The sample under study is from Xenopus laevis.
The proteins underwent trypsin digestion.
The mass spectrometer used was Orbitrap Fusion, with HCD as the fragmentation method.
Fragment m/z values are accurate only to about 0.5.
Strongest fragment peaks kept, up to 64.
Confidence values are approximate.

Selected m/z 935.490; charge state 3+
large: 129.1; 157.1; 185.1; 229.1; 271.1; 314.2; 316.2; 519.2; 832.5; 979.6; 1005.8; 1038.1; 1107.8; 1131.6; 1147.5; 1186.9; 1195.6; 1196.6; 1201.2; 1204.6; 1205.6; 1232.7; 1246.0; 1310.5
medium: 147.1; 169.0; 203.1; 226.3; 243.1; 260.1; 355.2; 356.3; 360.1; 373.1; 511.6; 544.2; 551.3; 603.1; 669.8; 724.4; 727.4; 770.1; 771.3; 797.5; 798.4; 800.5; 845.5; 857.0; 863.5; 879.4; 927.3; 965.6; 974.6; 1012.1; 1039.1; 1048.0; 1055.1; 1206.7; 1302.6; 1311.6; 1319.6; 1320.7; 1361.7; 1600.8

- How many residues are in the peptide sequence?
  24 residues long.

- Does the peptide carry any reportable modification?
  None to report.

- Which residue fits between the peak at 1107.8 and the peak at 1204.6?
  Difference 96.8, in line with proline (P) (residue mass 97.1).

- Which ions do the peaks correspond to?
  y1 +K	147.1
y2 +I	260.1
y5 +SAT	519.2
y8 +SLI	832.5
y9 +F	979.6
y10 +Q	1107.8
y11 +P	1204.6
y11++	603.1
y12 +D	1319.6
y13++ +K	724.4
y18++	1038.1
y19++ +W	1131.6
y20++ +E	1195.6
y20+++	797.5
y22++ +MV	1310.5
b2 +AL	185.1
b3 +M	316.2
b5 +VE	544.2
b13	1600.8
b20++	1186.9
y1-H2O	129.1
y2-NH3	243.1
y7-H2O	727.4
b23-H2O++	1320.7
a2	157.1
y11 isotope	1205.6

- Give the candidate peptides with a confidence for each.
  - ALMVEWEQELQKDPQFSLISATIK 99%

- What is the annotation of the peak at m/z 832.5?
  The ion y8 gives the peak at m/z 832.5; it corresponds to the last 8 residues (SLISATIK), charge 1+.

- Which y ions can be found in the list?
  y1, y2, y5, y8, y9, y10, y11, y12, y13, y18, y19, y20 and y22.

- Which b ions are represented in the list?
  b2, b3, b5, b13 and b20.